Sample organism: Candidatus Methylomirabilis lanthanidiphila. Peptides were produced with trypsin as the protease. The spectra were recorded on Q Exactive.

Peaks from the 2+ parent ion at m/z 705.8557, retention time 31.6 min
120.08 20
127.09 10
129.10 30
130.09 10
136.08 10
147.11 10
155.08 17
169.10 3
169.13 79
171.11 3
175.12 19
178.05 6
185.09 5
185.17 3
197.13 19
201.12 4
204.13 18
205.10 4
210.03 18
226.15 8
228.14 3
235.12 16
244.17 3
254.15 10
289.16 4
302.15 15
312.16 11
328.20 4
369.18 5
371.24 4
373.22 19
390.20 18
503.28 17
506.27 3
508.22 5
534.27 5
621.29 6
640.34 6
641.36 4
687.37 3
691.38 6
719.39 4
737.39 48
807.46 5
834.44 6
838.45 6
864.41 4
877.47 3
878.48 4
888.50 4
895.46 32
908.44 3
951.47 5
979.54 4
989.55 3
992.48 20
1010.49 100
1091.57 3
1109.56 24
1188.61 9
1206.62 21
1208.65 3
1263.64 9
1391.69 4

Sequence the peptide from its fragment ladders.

Given a precursor m/z of 705.8557 and a charge of 2+, the neutral mass equals 1409.697 Da.

From a start of water plus a proton (19.018), the y ions read from the C-terminal end:
y1 147.11: +128.09 = K
y2 204.13: +57.02 = G
y? 390.20: +186.07 = a gap that fits W, or A + D, or E + G (order open)
y? 503.28: +113.08 = L/I
y? 640.34: +137.06 = H
y? 737.39: +97.05 = P
y? 838.45: +101.06 = T
y? 895.46: +57.01 = G
y? 1010.49: +115.03 = tentatively D
y? 1109.56: +99.07 = V
y? 1206.62: +97.06 = P
y? 1263.64: +57.02 = G
Beyond the last y ion, up to the whole peptide (MH+): 147.06 = F

b series, reading in from the N-terminus, initial value a proton (1.007):
b2 205.10: +204.09 = a gap that fits F + G (order open)
b3 302.15: +97.05 = P

Putting the steps together: FGPV[gap 115.03]GTPHL[gap 186.07]GK. This is not a full sequence. Leu and Ile weigh the same, so both are written L.

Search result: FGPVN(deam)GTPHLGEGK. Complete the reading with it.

115.03: N(deam), 115.027 by calculation
186.07: GE, 186.064 by calculation
Total: 1409.694 Da calculated, 1409.697 Da from the precursor.

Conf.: high, 99%
Peaks accounted for:
147.11  y1
204.13  y2
390.20  y4
503.28  y5
640.34  y6
737.39  y7
838.45  y8
895.46  y9
1010.49  y10
1109.56  y11
1206.62  y12
1263.64  y13
205.10  b2
302.15  b3
129.10  y1-H2O
130.09  y1-NH3
992.48  y10-H2O
1188.61  y12-H2O
127.09  int(GP-CO)
155.08  int(GP)
169.13  int(PV-CO)
171.11  int(LG)
197.13  int(PV)
235.12  int(PH)
254.15  int(GPV)
312.16  int(PVN(deam))
369.18  int(GPVN(deam))
120.08  F immonium